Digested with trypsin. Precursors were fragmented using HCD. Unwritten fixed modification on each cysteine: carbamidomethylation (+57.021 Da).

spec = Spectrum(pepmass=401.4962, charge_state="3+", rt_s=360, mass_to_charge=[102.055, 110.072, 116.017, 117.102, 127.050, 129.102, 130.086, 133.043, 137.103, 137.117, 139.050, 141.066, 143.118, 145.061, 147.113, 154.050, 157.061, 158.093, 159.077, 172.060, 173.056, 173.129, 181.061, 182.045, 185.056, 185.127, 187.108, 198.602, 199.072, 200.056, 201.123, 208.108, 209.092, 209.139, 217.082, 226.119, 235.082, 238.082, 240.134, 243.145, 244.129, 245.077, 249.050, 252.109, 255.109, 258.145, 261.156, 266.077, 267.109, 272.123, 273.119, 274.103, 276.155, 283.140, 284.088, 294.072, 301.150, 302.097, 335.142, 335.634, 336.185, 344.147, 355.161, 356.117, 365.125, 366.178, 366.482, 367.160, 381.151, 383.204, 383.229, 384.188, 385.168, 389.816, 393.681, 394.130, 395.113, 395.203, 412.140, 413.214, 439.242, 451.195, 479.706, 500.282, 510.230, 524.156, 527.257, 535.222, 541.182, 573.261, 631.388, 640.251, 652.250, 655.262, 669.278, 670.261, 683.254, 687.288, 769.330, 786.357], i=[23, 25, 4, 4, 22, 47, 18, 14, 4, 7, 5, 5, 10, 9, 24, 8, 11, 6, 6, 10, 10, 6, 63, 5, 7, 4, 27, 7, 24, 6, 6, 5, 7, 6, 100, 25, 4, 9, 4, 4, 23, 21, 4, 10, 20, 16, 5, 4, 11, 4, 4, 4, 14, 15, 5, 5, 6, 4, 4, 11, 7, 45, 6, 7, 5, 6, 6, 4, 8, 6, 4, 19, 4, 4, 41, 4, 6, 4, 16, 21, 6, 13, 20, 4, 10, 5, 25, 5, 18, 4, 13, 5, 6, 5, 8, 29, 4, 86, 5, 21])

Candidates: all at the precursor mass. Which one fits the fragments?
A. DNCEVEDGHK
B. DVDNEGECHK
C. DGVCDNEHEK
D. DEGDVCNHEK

Choose D, DEGDVCNHEK. Matched b and y ions stand at 1 for A, 1 for B, 5 for C and 12 for D.

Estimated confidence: very high
Marked peaks: E immonium at 102.055, H immonium at 110.072, y1-H2O at 129.102, y1-NH3 at 130.086, C(cam) immonium at 133.043, int. GD-CO at 145.061, y1 at 147.113, int. GD at 173.056, a2 at 217.082, b2 at 245.077, int. NH at 252.109, y2-H2O at 258.145, int. HE at 267.109, int. GDV at 272.123, a3 at 274.103, y2 at 276.155, b3-H2O at 284.088, b3 at 302.097, y5-H2O 2+ at 335.142, y5-NH3 2+ at 335.634, y5 2+ at 344.147, int. NHE at 381.151, y6-NH3 2+ at 385.168, y6 2+ at 393.681, y3-H2O at 395.203, int. CNH at 412.140, y3 at 413.214, y7 2+ at 451.195, y8 2+ at 479.706, y4-NH3 at 510.230, y4 at 527.257, y9-H2O 2+ at 535.222, int. CNHE at 541.182, y5-H2O at 669.278, y5-NH3 at 670.261, y5 at 687.288, y6-NH3 at 769.330, y6 at 786.357